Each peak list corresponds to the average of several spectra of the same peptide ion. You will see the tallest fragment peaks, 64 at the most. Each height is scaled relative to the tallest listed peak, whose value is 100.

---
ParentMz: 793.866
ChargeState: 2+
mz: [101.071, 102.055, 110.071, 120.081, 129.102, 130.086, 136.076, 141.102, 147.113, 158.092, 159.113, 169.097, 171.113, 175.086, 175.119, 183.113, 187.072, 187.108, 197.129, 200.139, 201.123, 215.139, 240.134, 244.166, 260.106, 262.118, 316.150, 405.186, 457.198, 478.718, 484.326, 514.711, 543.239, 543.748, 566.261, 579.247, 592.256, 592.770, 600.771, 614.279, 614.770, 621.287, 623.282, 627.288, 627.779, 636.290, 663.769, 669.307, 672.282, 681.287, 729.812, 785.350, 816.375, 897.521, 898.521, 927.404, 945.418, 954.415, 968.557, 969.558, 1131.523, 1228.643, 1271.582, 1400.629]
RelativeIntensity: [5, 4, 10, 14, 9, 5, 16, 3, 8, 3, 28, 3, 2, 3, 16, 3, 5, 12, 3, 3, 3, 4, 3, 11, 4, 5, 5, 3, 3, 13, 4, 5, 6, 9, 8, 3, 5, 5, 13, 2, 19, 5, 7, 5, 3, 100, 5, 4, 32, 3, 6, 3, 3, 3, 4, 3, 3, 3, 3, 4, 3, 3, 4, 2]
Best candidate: SVEFAVFAGPANDPK and a potassium ion in place of a proton (+37.956 Da), position not fixed by the fragments
Match probability: 0.90
From protein: Aspartate--tRNA ligase (aspS, P21889); Protein's organism: Escherichia coli
Interpreted peaks: 147.11 -> y1 | 244.17 -> y2 | 954.42 -> y9 | 1271.58 -> y12 | 636.29 -> y12^2+ | 1400.63 -> y13 | 187.11 -> b2 | 316.15 -> b3 | 129.10 -> y1-H2O | 130.09 -> y1-NH3 | 627.29 -> y12-H2O^2+ | 627.78 -> y12-NH3^2+ | 169.10 -> b2-H2O | 159.11 -> a2 | 785.35 -> prec-NH3^2+ | 171.11 -> int. AV | 102.06 -> E immonium | 120.08 -> F immonium

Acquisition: Sample species: Escherichia coli. Fragmentation was carried out by HCD.